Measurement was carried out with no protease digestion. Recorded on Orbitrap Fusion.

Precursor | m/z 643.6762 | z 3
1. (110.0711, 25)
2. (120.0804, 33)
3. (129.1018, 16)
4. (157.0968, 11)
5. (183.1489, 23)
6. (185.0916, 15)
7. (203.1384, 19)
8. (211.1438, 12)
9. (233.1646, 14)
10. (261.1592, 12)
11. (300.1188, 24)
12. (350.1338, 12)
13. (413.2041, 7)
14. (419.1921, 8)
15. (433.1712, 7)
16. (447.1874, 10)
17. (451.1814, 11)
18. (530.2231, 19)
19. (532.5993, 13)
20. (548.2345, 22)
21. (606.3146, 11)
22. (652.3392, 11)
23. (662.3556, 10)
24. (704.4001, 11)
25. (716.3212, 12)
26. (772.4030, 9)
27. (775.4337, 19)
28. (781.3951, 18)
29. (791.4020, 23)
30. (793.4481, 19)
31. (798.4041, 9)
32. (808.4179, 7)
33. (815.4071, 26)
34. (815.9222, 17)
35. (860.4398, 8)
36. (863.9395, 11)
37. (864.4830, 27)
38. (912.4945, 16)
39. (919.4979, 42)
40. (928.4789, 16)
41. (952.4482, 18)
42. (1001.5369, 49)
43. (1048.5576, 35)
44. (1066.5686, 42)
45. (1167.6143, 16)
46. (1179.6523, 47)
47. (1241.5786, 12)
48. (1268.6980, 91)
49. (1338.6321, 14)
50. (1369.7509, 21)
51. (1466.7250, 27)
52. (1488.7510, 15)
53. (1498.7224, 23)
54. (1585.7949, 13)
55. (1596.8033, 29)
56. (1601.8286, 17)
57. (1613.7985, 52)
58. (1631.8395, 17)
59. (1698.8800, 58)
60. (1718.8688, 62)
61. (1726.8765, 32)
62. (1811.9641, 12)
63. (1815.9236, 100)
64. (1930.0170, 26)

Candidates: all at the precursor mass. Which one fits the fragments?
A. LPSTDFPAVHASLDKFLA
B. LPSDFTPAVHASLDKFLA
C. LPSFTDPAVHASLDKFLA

Candidate B, LPSDFTPAVHASLDKFLA. Ion matches (b and y): 12 for A, 14 for B and 12 for C.

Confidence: 99%
Ions assigned: 110.07 immonium H, 120.08 immonium F, 157.10 int. PS-CO, 183.15 a2, 185.09 int. PS, 203.14 y2, 211.14 b2, 233.16 int. FL-CO, 261.16 int. FL, 300.12 int. PSD, 350.13 int. SDF, 413.20 b4, 447.19 int. PSDF, 451.18 int. SDFT, 548.23 int. PSDFT, 775.43 y7-H2O, 781.40 b15-H2O 2+, 793.45 y7, 863.94 b16 2+, 864.48 y8, 928.48 b9, 1001.54 y9, 1268.70 y12, 1369.75 y13, 1631.84 y15, 1698.88 a16, 1718.87 y16, 1726.88 b16, 1815.92 y17